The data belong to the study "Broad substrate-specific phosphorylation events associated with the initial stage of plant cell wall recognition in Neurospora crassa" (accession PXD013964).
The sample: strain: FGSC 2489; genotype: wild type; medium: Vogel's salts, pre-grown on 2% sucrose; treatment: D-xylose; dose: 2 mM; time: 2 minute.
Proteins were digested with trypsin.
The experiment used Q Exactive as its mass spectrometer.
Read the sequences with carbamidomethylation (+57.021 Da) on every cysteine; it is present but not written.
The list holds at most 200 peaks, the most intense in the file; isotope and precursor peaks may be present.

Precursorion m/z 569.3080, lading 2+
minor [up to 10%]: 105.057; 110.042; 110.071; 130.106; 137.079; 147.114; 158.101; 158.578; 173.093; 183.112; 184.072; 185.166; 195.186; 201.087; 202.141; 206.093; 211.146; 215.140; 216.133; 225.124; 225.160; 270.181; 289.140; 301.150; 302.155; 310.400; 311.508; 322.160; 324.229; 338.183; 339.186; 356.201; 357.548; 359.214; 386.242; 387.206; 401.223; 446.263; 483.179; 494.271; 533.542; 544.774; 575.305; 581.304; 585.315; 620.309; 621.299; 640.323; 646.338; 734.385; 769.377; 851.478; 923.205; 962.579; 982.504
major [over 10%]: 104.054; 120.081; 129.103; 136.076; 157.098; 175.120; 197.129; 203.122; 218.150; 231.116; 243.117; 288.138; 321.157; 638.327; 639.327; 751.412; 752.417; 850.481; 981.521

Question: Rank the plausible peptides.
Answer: GVMVLGSGVYR
Estimated probability: 99%
Other possibilities: none in contention

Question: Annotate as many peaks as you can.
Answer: M immonium at 104.054, M immonium 13C at 105.057, a2 at 129.103, a2 13C at 130.106, Y immonium at 136.076, Y immonium 13C at 137.079, b2 at 157.098, y1 at 175.120, VM-CO internal at 203.122, VM internal at 231.116, VLG internal at 270.181, b3 at 288.138, b3 13C at 289.140, GSGV internal at 301.150, y2-NH3 at 321.157, y2-NH3 13C at 322.160, y2 at 338.183, y2 13C at 339.186, a4 at 359.214, b4 at 387.206, MVLG internal at 401.223, y4 at 494.271, y5 at 581.304, y6-NH3 at 621.299, y6 at 638.327, y6 13C at 639.327, y7-NH3 at 734.385, y7 at 751.412, y7 13C at 752.417, y8 at 850.481, y8 13C at 851.478, y9 at 981.521